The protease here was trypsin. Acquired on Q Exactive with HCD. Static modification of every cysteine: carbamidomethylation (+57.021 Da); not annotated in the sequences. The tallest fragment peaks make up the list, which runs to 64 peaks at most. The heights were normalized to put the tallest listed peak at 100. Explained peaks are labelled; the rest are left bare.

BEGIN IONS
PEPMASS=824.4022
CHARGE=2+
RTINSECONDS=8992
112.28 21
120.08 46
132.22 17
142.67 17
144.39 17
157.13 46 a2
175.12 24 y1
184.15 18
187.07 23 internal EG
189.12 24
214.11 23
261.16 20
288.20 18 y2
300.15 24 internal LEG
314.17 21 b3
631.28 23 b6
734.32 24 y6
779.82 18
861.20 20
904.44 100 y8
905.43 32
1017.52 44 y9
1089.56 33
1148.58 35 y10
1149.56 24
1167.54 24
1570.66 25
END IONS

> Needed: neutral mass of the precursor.
Subtract 1.00728 from the m/z and multiply the result by 2: 1646.790 Da.

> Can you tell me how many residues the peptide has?
15 residues.

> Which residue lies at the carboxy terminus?
Arginine, symbol R.

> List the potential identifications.
ALEGEMLGLSDDELR (confidence 99%)